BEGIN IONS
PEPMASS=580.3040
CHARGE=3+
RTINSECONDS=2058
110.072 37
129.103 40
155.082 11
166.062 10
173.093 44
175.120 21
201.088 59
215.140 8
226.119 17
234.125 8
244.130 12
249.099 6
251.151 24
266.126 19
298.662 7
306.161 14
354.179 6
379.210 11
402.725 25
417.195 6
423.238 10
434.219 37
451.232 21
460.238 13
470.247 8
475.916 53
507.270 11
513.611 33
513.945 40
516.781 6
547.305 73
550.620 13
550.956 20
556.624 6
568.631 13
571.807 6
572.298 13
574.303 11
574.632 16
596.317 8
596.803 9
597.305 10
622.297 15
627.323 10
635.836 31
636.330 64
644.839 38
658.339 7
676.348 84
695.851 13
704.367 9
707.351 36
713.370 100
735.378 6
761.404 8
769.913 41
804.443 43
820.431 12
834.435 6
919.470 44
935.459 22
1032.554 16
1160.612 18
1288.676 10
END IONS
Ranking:
1. AQ(deam)IHQQIDKELQMR: 99%
Molecular formula: C73H123N23O24S
Calculated mass: 1737.8832 Da
Mass error: +4.0 ppm
Bond coverage: 13 of 13
From protein: Rhophilin-1 (RHPN1, Q8TCX5)
Position in protein: 38-51
Taxon: Homo sapiens
Measured neutral mass: 1737.890 Da
Residues the ladder does not order: none
Matched peaks: 713.37 y11++ | 676.35 y5 | 547.31 y4 | 636.33 y10-NH3++ | 201.09 b2 | 475.92 y11+++ | 173.09 a2 | 919.47 y7 | 804.44 y6 | 769.91 y12++ | 513.95 y12+++ isotope | 644.84 y10++ | 110.07 imm H | 434.22 y3 | 707.35 b6 | 513.61 y12+++ | 635.84 y10-H2O++ | 402.73 y6++ | 251.15 internal IH | 935.46 b8 | 175.12 y1 | 451.23 b4 | 266.13 internal HQ | 1160.61 y9 | 226.12 b4++ | 574.63 p-NH3+++ | 1032.55 y8 | 306.16 y2 | 460.24 y7++ | 572.30 y9-NH3++ | 820.43 b7 | 244.13 internal DK | 507.27 internal IHQQ | 379.21 internal IHQ | 574.30 p-H2O+++ | 1288.68 y10 | 423.24 a4 | 597.31 b10++ isotope | 596.80 b10++ | 704.37 y11-H2O++ | 761.40 y12-NH3++ | 658.34 y5-H2O | 516.78 y8++ | 556.62 y13+++ | 834.44 y13++ | 354.18 b6++ | 417.20 y3-NH3 | 571.81 y9-H2O++

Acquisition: The sample originates from Homo sapiens. Proteolysis was carried out with trypsin. The fragments were produced by HCD.